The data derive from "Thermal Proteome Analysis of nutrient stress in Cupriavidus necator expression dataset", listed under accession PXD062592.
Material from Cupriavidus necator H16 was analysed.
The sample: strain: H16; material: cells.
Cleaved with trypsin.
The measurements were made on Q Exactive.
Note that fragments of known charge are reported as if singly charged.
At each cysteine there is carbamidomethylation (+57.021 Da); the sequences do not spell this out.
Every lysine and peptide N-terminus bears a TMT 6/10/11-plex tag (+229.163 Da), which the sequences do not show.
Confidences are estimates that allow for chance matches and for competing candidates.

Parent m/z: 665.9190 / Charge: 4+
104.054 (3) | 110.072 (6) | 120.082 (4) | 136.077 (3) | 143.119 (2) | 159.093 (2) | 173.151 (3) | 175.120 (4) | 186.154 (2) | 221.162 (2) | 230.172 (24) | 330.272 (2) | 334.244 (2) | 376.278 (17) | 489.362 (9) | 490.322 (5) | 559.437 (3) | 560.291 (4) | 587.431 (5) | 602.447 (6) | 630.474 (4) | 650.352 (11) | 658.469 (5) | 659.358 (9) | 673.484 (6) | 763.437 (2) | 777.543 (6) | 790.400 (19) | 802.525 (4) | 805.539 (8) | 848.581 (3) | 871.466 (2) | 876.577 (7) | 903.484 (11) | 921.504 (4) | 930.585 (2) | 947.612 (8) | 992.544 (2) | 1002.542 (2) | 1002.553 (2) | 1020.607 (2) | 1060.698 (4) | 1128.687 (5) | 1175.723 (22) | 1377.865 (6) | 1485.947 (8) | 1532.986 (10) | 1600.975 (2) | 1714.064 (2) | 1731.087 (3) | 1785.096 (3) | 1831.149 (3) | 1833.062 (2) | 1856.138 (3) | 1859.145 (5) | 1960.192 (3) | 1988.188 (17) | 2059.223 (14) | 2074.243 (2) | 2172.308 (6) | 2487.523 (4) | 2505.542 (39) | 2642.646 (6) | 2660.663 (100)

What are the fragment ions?
y1 376.278 | y2 489.362 | y3 602.447 | y4 673.484 | y5 802.525 | y6 930.585 | y8 1128.687 | y9 1485.947 | y10 1600.975 | y11 1714.064 | y12 1785.096 | y13 1856.138 | y15 2074.243 | b1 587.431 | b2 658.469 | b3 805.539 | b4 876.577 | b5 947.612 | b6 1060.698 | b7 1175.723 | b8 1532.986 | b10 1731.087 | b11 1859.145 | b12 1988.188 | b13 2059.223 | b14 2172.308 | a1 559.437 | a2 630.474 | a3 777.543 | a4 848.581 | a11 1831.149 | a12 1960.192 | p 2660.663 | immonium F 120.082 | whole tag 230.172

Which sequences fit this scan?
KAFAALDKPTQEALLK
Certainty: 0.99
Could also be: none close

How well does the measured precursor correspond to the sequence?
The m/z calculates to 665.9185, so the error is +0.8 ppm.

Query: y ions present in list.
y1, y2, y3, y4, y5, y6, y8, y9, y10, y11, y12, y13 and y15.

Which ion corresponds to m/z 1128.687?
The ion y8 gives the peak at m/z 1128.687; it corresponds to the last 8 residues (PTQEALLK), charge 1+.